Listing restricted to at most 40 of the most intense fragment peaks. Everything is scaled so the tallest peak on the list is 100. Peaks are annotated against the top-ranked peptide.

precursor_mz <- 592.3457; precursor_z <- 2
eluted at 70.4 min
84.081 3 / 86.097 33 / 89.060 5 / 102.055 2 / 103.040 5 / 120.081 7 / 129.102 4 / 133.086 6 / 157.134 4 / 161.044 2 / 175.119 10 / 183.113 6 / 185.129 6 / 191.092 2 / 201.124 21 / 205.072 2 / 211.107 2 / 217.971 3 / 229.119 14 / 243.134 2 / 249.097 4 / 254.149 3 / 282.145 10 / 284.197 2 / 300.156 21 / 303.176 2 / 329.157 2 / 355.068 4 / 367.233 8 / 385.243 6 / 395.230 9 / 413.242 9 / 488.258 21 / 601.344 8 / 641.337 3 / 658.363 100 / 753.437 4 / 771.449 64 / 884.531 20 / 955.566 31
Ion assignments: immonium L/I = 86.097 | a1 = 102.055 | int AL-CO = 157.134 | y1 = 175.119 | int AL = 185.129 | a2 = 201.124 | b2-H2O = 211.107 | b2 = 229.119 | b3-H2O = 282.145 | int VAL = 284.197 | b3 = 300.156 | y2 = 303.176 | a4 = 385.243 | b4-H2O = 395.230 | b4 = 413.242 | y4 = 488.258 | y5 = 601.344 | y6-NH3 = 641.337 | y6 = 658.363 | y7 = 771.449 | y8 = 884.531 | y9 = 955.566
Suggested sequence: EVALLGLGQQR
Match probability: 50%
Also possible: EVALIGLGQQR [50%]
Mass alone cannot separate the I and L versions.
Observed mass: 1182.677 Da

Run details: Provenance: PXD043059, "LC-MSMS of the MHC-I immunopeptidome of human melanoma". Biological source: Homo sapiens. Experimental condition: extract: MHC class I immunoprecipitated peptides. Digestion: none; peptides measured without protease treatment. Spectra were acquired on orbitrap.